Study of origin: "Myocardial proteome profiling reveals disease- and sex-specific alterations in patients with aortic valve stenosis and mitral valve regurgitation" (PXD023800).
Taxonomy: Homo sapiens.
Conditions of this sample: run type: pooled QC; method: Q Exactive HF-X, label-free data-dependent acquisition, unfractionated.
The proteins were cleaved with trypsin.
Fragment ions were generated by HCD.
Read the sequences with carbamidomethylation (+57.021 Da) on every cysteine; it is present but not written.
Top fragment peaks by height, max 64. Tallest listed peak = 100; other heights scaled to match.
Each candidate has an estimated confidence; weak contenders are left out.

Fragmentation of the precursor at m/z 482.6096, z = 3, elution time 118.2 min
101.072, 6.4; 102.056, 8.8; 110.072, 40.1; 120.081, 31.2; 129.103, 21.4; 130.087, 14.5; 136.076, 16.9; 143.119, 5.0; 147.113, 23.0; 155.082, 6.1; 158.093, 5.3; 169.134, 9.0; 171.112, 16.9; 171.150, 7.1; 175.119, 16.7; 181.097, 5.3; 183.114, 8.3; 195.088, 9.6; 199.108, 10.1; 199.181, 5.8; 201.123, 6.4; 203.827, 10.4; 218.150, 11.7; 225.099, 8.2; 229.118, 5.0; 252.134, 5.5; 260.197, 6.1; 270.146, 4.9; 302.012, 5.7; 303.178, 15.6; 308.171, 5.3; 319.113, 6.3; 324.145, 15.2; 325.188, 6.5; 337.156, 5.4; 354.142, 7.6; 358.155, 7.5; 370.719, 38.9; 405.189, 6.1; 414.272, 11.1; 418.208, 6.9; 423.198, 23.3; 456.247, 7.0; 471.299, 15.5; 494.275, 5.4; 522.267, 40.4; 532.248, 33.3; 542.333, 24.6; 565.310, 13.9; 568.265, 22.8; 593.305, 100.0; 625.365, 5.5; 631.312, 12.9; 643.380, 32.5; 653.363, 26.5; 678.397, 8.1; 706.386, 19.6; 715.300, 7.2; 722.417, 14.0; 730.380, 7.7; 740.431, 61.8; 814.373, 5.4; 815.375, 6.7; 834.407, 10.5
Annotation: 593.305 b6 | 740.431 y8 | 522.267 b5 | 110.072 H immonium | 370.719 y8++ | 643.380 y7 | 542.333 y6 | 423.198 b4 | 147.113 y1 | 129.103 y1-H2O | 706.386 b7 | 171.112 GL internal | 471.299 y5 | 130.087 y1-NH3 | 722.417 y8-H2O | 565.310 b12++ | 218.150 y2 | 414.272 y4 | 199.108 PT internal | 195.088 b2 | 678.397 a7 | 325.188 AGPV internal | 201.123 y2-NH3 | 155.082 GP internal | 405.189 b4-H2O | 252.134 PTA-H2O internal | 625.365 y7-H2O | 494.275 a5 | 308.171 b3 | 181.097 PT-H2O internal | 229.118 LD internal | 143.119 GL-CO internal | 270.146 PTA internal
Call: HGLDVALPTAGPVAK
P(correct): 99%
Other possibilities: -
Formula: C65H108N18O19
Precursor error: +2.2 ppm
Cleavages seen: 13 of 14
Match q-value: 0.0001
Observed mass: 1444.807 Da
Order not fixed by the main ion series: H1-G2